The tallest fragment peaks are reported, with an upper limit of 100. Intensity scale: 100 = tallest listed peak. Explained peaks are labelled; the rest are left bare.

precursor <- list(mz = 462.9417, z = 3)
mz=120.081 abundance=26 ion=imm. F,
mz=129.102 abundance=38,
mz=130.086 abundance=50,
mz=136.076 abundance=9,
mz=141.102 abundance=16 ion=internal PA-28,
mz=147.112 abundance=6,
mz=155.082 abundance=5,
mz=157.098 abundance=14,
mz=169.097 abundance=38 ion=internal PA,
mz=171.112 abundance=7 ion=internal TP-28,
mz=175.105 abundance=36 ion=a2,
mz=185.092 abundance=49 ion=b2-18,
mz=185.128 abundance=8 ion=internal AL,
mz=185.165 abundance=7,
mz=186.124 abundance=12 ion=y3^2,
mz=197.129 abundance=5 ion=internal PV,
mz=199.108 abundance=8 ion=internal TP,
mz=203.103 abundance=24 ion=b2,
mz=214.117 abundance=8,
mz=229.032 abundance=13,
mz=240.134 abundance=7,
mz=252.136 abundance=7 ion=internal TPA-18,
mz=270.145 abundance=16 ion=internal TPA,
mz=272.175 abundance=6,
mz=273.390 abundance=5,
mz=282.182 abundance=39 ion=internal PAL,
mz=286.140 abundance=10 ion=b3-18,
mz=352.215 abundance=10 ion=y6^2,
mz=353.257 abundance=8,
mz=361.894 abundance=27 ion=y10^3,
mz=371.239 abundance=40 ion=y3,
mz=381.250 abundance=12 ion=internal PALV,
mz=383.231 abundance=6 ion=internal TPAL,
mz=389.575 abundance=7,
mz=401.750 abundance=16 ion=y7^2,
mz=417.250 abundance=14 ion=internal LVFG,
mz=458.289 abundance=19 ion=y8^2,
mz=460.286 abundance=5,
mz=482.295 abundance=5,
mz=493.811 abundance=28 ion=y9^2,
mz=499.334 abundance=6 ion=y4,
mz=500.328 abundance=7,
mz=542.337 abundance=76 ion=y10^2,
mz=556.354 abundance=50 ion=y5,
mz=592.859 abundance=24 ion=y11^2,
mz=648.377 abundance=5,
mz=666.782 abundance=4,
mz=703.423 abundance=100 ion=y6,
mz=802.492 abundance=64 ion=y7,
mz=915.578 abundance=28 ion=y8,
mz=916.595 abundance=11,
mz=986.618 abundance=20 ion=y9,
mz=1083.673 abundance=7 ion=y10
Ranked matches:
1) TTTPALVFGKPVR, near certain
Precursor error: +0.1 ppm
Explained intensity: 79%
Protein: Matrin-3 (MATR3, P43243)
Protein positions: 455-467
Taxon: Homo sapiens
Peptide ends: one end was not made by the enzyme
Order not fixed by the main ion series: P11-R13

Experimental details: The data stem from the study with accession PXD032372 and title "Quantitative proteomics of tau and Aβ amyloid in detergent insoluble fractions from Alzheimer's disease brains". Sample organism: Homo sapiens. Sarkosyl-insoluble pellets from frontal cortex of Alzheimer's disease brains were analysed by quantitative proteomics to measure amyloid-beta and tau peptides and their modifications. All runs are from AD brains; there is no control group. Experimental condition: material: frontal cortex; clinical group: Alzheimer's disease. Enzymatic digestion was performed using trypsin. The measurements used Orbitrap Eclipse as the mass spectrometer and HCD for fragmentation.